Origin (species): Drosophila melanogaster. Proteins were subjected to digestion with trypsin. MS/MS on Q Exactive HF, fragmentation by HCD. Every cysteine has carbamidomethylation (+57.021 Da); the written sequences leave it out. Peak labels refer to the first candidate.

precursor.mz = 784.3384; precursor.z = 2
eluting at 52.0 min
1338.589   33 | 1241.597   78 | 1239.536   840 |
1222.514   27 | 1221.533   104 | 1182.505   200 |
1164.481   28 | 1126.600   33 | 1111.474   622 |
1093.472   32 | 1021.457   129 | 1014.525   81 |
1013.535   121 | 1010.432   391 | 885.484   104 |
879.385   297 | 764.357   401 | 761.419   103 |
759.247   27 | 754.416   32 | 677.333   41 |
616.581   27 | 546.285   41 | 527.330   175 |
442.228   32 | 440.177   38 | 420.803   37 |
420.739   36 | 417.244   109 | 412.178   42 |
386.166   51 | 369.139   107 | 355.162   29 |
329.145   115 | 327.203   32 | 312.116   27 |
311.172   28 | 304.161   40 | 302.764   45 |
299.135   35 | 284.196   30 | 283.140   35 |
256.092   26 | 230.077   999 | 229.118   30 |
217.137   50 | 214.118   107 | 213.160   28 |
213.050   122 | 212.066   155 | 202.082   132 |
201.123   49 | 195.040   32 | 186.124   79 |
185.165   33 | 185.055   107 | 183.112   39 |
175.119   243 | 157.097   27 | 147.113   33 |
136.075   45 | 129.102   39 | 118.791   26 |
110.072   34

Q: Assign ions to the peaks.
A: {"y1": 175.119, "y2": 304.161, "y3": 417.244, "y4": 546.285, "y5": 677.333, "y6": 764.357, "y7": 879.385, "y8": 1010.432, "y9": 1111.474, "y10": 1182.505, "y11": 1239.536, "y12": 1338.589, "b2": 230.077, "b3": 329.145, "b4": 386.166, "y9-H2O": 1093.472, "y11-H2O": 1221.533, "y11-NH3": 1222.514, "b2-H2O": 212.066, "b2-NH3": 213.050, "b3-NH3": 312.116, "b4-NH3": 369.139, "b5-NH3": 440.177, "a2": 202.082, "int. VG-CO": 129.102, "int. VG": 157.097, "int. NV-CO": 186.124, "int. NV": 214.118}

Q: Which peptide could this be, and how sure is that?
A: DNVGATMDSMELER [high]

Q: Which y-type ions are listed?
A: y1, y2, y3, y4, y5, y6, y7, y8, y9, y10, y11 and y12.

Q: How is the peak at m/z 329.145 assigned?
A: The signal at m/z 329.145 is annotated b3: the first 3 residues (DNV), charge 1+.